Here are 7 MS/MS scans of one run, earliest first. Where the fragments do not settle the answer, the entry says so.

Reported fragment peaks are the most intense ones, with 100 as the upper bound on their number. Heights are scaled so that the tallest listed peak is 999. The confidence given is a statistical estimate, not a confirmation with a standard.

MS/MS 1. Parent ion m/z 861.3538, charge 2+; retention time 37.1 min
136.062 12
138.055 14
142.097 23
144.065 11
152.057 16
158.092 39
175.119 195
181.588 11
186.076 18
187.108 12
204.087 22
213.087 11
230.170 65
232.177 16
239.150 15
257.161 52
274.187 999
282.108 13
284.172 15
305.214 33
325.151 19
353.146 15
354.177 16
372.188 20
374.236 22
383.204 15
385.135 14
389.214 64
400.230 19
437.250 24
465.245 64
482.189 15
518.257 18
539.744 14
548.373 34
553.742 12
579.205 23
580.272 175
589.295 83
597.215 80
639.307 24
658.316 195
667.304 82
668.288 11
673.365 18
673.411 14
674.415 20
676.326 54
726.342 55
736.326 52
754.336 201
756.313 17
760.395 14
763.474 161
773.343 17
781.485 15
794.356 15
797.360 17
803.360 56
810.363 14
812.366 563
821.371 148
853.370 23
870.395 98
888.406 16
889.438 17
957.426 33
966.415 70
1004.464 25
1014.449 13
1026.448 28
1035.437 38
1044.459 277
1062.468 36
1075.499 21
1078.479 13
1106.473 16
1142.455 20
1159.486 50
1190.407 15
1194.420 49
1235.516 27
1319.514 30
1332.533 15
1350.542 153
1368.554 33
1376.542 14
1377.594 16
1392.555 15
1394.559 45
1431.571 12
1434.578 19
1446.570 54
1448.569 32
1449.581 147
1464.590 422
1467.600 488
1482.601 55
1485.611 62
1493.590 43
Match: (tmtpro)-C(cam)DSSPDS(ph)AEDVR
Confidence in the match: firm
Modified residues: a TMTpro tag on the N-terminus, carbamidomethylation on C1 and phosphorylation on S7
Protein: Alpha-2-HS-glycoprotein (AHSG, P12763)
Interpreted peaks: 175.119 y1 +R | 274.187 y2 +V | 389.214 y3 +D | 518.257 y4 +E | 589.295 y5 +A | 465.245 b1 +(tmtpro)-C(cam) | 580.272 b2 +D | 667.304 b3 +S | 754.336 b4 +S | 966.415 b6 +PD | 158.092 y1-NH3 | 257.161 y2-NH3 | 372.188 y3-NH3 | 658.316 y6-H3PO4 | 773.343 y7-H3PO4 | 870.395 y8-H3PO4 | 957.426 y9-H3PO4 | 1044.459 y10-H3PO4 | 1159.486 y11-H3PO4 | 736.326 b4-H2O | 1035.437 b7-H3PO4 | 1106.473 b8-H3PO4 | 1235.516 b9-H3PO4 | 1350.542 b10-H3PO4 | 437.250 a1 | 639.307 a3 | 726.342 a4 | 812.366 p-H3PO4++ | 213.087 int. PD | 305.214 whole tag

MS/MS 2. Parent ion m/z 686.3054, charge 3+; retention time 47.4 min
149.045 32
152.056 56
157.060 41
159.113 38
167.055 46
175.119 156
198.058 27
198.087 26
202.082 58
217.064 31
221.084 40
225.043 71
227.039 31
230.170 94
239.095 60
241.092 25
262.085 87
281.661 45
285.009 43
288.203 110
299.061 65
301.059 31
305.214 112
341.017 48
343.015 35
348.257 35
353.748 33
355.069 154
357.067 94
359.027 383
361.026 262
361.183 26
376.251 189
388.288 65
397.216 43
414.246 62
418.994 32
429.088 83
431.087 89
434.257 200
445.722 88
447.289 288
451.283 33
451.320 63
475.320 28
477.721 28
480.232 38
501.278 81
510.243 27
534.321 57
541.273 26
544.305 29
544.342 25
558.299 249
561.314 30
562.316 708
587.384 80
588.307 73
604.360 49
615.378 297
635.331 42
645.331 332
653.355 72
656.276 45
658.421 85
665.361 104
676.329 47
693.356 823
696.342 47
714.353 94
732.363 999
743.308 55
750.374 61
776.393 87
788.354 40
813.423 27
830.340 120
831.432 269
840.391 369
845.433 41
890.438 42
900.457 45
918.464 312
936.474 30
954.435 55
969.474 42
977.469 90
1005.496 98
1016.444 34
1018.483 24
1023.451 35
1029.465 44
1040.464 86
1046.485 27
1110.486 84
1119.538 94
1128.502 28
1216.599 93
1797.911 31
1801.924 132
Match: (tmtpro)-EQMM(ox)NSSVSSGSGS(ph)LR
Confidence in the match: good
Close rivals: (tmtpro)-EQMM(ox)NSSVSSGS(ph)GSLR (speculative)
These differ only in where the modification sits.
Modified residues: a TMTpro tag on the N-terminus, oxidation on M4 and phosphorylation on S14
Protein: Disks large homolog 1 (Dlg1, Q811D0)
Interpreted peaks (top candidate): 175.119 y1 +R | 288.203 y2 +L | 656.276 y6 | 743.308 y7 +S | 830.340 y8 +S | 1016.444 y10 +SV | 434.257 b1 +(tmtpro)-E | 562.316 b2 +Q | 693.356 b3 +M | 840.391 b4 +M(ox) | 954.435 b5 +N | 1128.502 b7 +SS | 414.246 y4-H3PO4 | 501.278 y5-H3PO4 | 558.299 y6-H3PO4 | 645.331 y7-H3PO4 | 732.363 y8-H3PO4 | 831.432 y9-H3PO4 | 918.464 y10-H3PO4 | 1005.496 y11-H3PO4 | 1119.538 y12-H3PO4 | 544.305 b2-H2O | 676.329 b3-NH3 | 776.393 b4-CH4SO | 890.438 b5-CH4SO | 977.469 b6-CH4SO | 1023.451 b6-H2O | 1110.486 b7-H2O | 534.321 a2 | 665.361 a3 | 202.082 int. NS | 262.085 int. M(ox)N | 305.214 whole tag

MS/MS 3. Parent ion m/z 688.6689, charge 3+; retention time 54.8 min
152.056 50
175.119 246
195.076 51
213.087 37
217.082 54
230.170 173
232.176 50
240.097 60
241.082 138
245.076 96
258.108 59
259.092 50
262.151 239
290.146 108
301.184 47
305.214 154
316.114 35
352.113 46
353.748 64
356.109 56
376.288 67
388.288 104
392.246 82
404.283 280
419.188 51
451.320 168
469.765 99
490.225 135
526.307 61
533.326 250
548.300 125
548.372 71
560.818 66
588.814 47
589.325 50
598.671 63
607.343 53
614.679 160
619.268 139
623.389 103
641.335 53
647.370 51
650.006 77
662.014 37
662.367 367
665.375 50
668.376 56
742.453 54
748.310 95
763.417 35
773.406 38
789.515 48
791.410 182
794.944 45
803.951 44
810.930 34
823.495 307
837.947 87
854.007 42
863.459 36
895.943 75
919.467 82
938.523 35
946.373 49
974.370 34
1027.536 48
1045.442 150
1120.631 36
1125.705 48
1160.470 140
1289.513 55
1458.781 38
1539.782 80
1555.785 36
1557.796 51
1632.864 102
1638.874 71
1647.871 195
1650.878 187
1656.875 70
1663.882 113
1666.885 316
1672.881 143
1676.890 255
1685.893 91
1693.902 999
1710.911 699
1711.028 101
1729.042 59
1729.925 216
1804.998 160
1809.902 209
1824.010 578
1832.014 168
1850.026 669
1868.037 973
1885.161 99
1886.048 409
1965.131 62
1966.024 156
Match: (tmtpro)-SSSVT(ph)S(ph)IDK(tmtpro)ESR
Confidence in the match: tentative
Close rivals: (tmtpro)-SS(ph)SVTS(ph)IDK(tmtpro)ESR (speculative); (tmtpro)-SSS(ph)VTS(ph)IDK(tmtpro)ESR (speculative)
These differ only in where the modification sits.
Protein: Syntaxin-binding protein 5 (Stxbp5, Q8K400)
Interpreted peaks (top candidate): 175.119 y1 +R | 262.151 y2 +S | 823.495 y4 +K(tmtpro)E | 938.523 y5 +D | 469.765 y5++ | 526.307 y6++ +I | 392.246 b1 +(tmtpro)-S | 665.375 b4 +SSV | 1120.631 y7-H3PO4 | 560.818 y7-H3PO4++ | 548.300 b3-H2O | 647.370 b4-H2O | 305.214 whole tag

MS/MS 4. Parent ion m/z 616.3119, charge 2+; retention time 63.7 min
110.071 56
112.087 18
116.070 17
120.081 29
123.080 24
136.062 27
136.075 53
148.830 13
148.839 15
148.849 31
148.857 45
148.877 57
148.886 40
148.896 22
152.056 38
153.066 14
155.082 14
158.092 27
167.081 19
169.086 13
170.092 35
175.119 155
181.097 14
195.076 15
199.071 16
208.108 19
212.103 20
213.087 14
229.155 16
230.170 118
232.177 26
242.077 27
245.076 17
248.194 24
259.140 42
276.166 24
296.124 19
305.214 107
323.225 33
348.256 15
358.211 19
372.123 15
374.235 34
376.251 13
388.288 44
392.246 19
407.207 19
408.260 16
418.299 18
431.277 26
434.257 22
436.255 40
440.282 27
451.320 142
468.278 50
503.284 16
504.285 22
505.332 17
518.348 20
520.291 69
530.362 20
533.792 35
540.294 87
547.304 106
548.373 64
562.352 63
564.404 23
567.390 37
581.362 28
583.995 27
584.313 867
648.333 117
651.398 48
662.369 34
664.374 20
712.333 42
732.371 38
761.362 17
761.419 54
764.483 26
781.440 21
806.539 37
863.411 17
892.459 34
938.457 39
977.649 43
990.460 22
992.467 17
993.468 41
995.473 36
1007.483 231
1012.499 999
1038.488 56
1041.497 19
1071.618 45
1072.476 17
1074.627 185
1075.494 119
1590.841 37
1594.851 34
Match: (tmtpro)-MM(ox)EIMTR
Confidence in the match: good
Modified residues: a TMTpro tag on the N-terminus and oxidation on M2
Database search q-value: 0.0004
Interpreted peaks: 175.119 y1 +R | 276.166 y2 +T | 407.207 y3 +M | 520.291 y4 +I | 436.255 b1 +(tmtpro)-M | 712.333 b3 +M(ox)E | 158.092 y1-NH3 | 259.140 y2-NH3 | 732.371 y6-CH4SO | 648.333 b3-CH4SO | 761.419 b4-CH4SO | 892.459 b5-CH4SO | 408.260 a1 | 584.313 p-CH4SO++ | 112.087 R-NH3 immonium | 305.214 whole tag

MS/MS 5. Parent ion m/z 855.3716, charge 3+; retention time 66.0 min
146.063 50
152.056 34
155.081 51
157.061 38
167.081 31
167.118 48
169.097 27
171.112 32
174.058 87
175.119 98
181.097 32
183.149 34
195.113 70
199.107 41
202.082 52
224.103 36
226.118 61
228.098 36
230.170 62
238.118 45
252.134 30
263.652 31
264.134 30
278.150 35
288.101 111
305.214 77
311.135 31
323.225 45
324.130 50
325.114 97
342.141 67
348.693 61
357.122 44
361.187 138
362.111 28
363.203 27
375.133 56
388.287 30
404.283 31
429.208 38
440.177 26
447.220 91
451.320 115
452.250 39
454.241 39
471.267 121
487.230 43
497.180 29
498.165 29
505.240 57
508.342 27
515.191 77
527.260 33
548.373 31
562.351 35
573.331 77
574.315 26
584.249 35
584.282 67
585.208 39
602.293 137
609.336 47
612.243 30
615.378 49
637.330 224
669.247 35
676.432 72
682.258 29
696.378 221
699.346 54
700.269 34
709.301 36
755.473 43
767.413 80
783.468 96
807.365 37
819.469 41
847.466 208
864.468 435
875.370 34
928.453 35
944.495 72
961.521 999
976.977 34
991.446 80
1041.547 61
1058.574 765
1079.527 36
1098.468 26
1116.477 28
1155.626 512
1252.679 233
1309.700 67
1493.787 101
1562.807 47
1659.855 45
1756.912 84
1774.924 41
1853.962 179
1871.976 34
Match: (ac)-MNSGT(ph)PPPS(ph)PSGPPPPPAPQPQAR
Confidence in the match: good
Modified residues: acetylation on the N-terminus, phosphorylation on T5 and phosphorylation on S9
Protein: Wolframin (Wfs1, P56695)
Interpreted peaks: 175.119 y1 +R | 471.267 y4 +PQA | 696.378 y6 +PQ | 348.693 y6++ | 767.413 y7 +A | 864.468 y8 +P | 961.521 y9 +P | 1058.574 y10 +P | 1155.626 y11 +P | 1252.679 y12 +P | 1309.700 y13 +G | 1493.787 y15 +PS | 174.058 b1 +(ac)-M | 288.101 b2 +N | 375.133 b3 +S | 454.241 y4-NH3 | 944.495 y9-NH3 | 1041.547 y10-NH3 | 1562.807 y16-H3PO4 | 1659.855 y17-H3PO4 | 1756.912 y18-H3PO4 | 1853.962 y19-H3PO4 | 357.122 b3-H2O | 515.191 b5-H3PO4 | 612.243 b6-H3PO4 | 709.301 b7-H3PO4 | 146.063 a1 | 155.081 int. GP | 167.118 int. PP-CO | 169.097 int. PA | 195.113 int. PP | 202.082 int. NS | 226.118 int. PQ | 252.134 int. GPP | 362.111 int. PPS(ph) | 363.203 int. PPPA

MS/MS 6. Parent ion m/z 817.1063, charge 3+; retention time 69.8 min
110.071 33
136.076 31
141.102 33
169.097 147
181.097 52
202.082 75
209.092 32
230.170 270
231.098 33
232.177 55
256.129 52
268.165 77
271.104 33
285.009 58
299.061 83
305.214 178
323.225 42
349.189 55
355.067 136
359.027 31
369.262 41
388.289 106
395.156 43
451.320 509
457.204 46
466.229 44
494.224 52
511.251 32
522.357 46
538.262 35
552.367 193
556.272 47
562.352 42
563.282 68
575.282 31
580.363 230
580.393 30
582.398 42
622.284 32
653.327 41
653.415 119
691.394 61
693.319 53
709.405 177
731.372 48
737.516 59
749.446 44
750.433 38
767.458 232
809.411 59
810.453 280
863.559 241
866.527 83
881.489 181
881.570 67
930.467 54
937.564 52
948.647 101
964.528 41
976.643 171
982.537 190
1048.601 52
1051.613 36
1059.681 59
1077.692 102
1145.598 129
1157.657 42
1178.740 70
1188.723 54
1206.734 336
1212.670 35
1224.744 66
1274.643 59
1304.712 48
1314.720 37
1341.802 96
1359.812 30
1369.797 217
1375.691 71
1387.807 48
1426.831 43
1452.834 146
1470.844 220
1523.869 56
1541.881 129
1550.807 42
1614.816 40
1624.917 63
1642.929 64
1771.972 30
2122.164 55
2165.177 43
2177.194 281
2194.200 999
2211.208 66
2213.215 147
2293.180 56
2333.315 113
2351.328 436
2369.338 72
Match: (tmtpro)-K(tmtpro)GS(ph)ITEYTATEEK(tmtpro)
Confidence in the match: good
Close rivals: (tmtpro)-K(tmtpro)GSIT(ph)EYTATEEK(tmtpro) (speculative)
These differ only in where the modification sits.
Modified residues: a TMTpro tag on the N-terminus, a TMTpro tag on K1, phosphorylation on S3 and a TMTpro tag on K13
Protein: BCL2/adenovirus E1B 19 kDa protein-interacting protein 2 (Bnip2, O54940)
Interpreted peaks (top candidate): 451.320 y1 +K(tmtpro) | 580.363 y2 +E | 709.405 y3 +E | 810.453 y4 +T | 881.489 y5 +A | 982.537 y6 +T | 1145.598 y7 +Y | 1274.643 y8 +E | 1375.691 y9 +T | 737.516 b1 +(tmtpro)-K(tmtpro) | 369.262 b1++ | 1304.712 b6 | 562.352 y2-H2O | 691.394 y3-H2O | 964.528 y6-H2O | 1614.816 y12-H3PO4 | 863.559 b3-H3PO4 | 976.643 b4-H3PO4 | 1077.692 b5-H3PO4 | 1157.657 b5-H2O | 1206.734 b6-H3PO4 | 1369.797 b7-H3PO4 | 1470.844 b8-H3PO4 | 1550.807 b8-H2O | 1541.881 b9-H3PO4 | 1642.929 b10-H3PO4 | 1771.972 b11-H3PO4 | 136.076 Y immonium | 305.214 whole tag

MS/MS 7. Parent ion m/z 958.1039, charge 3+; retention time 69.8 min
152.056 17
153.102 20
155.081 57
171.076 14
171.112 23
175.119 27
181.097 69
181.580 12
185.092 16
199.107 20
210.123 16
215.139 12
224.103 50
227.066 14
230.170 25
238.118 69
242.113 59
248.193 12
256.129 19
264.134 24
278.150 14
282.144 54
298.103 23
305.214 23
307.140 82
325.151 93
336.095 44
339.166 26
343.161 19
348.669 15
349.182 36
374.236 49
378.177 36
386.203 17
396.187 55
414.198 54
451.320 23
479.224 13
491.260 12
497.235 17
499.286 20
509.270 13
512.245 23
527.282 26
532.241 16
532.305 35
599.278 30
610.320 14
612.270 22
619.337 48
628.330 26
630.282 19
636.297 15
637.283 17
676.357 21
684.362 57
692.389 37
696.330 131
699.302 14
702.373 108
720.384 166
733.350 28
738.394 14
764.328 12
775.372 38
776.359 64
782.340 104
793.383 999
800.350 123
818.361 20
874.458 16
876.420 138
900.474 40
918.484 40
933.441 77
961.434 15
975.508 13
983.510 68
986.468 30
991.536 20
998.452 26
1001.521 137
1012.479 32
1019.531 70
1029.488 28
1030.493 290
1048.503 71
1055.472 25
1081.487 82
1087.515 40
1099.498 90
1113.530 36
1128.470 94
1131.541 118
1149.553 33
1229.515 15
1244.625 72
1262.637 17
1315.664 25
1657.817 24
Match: (tmtpro)-S(ph)GTSTPTTPGSTAITPGT(ph)PPSYSSR
Confidence in the match: good
Close rivals: (tmtpro)-SGT(ph)STPTTPGSTAITPGT(ph)PPSYSSR (speculative)
These differ only in where the modification sits.
Modified residues: a TMTpro tag on the N-terminus, phosphorylation on S1 and phosphorylation on T18
Protein: Microtubule-associated protein 2 (Map2, P20357)
Interpreted peaks (top candidate): 175.119 y1 +R | 349.182 y3 +SS | 512.245 y4 +Y | 599.278 y5 +S | 696.330 y6 +P | 348.669 y6++ | 793.383 y7 +P | 1128.470 y10 +PGT(ph) | 1229.515 y11 +T | 630.282 b3 +(tmtpro)-S(ph)GT | 818.361 b5 +ST | 775.372 y7-H2O | 776.359 y7-NH3 | 876.420 y8-H3PO4 | 933.441 y9-H3PO4 | 1030.493 y10-H3PO4 | 1131.541 y11-H3PO4 | 1244.625 y12-H3PO4 | 1315.664 y13-H3PO4 | 1657.817 y17-H3PO4 | 532.305 b3-H3PO4 | 612.270 b3-H2O | 619.337 b4-H3PO4 | 699.302 b4-H2O | 720.384 b5-H3PO4 | 800.350 b5-H2O | 918.484 b7-H3PO4 | 998.452 b7-H2O | 1019.531 b8-H3PO4 | 1099.498 b8-H2O | 155.081 int. PG | 171.112 int. TP-CO | 181.097 int. TP-H2O | 185.092 int. PS | 199.107 int. TP | 215.139 int. IT | 224.103 int. PGS-H2O | 238.118 int. TPG-H2O | 242.113 int. PGS | 256.129 int. TPG | 264.134 int. PPS-H2O | 282.144 int. PPS | 336.095 int. PGT(ph) | 343.161 int. TPGS | 414.198 int. PGSTA | 527.282 int. PGSTAI | 532.241 int. PPSYS | 305.214 whole tag

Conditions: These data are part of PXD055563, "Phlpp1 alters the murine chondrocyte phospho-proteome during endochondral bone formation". The material is from Mus musculus. The study asks whether the phosphatases Phlpp1 and Phlpp2 regulate endochondral ossification and how their loss changes chondrocyte signaling. Chondrocytes from wild type, Phlpp1-/-, Phlpp2-/- and Phlpp1/2 double knockout mice were profiled by TMTpro-multiplexed total and phospho-proteomics, alongside transcriptomics. Digested with trypsin. Note that the instrument was Orbitrap Fusion Lumos.